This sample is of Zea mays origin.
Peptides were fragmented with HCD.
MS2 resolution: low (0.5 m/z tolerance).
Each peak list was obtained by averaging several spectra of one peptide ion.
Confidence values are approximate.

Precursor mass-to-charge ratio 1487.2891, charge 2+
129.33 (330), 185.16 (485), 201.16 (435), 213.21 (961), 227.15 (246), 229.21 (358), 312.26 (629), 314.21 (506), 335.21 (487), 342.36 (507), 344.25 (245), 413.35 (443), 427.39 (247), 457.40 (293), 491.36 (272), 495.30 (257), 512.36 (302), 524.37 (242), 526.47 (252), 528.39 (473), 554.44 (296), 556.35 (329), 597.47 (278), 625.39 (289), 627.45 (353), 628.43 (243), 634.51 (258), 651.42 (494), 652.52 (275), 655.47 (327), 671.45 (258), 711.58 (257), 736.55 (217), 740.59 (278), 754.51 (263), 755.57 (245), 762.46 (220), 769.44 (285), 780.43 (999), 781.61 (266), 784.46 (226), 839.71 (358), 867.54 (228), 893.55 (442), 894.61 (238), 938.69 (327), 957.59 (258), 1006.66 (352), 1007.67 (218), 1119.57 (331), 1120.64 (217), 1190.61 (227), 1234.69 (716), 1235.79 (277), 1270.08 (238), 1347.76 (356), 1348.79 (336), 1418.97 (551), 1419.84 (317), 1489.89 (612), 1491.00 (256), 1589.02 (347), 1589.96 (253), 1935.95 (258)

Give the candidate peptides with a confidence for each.
VLVVDPMLATGGTMVAAIDLLIEC(cam)GVTSK [very strong]

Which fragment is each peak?
a2 at 185.16; b2 at 213.21; b3 at 312.26; y3 at 335.21; y5 at 491.36; b5 at 526.47; y6 at 651.42; y6 isotope at 652.52; b7-H2O or y14-H2O++ at 736.55; b7 at 754.51; y7-H2O at 762.46; y7 at 780.43; y7 isotope at 781.61; b8 at 867.54; y8 at 893.55; y8 isotope at 894.61; b9 at 938.69; y9 at 1006.66; y9 isotope at 1007.67; y10 at 1119.57; y10 isotope at 1120.64; y11 at 1234.69; y11 isotope at 1235.79; y12 at 1347.76; y12 isotope at 1348.79; y13 at 1418.97; y13 isotope at 1419.84; y14 at 1489.89; y14 isotope at 1491.00; y15 at 1589.02; y15 isotope at 1589.96

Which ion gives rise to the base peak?
The ion at m/z 780.43 is y7, corresponding to the last 7 residues (ECGVTSK), charge 1+.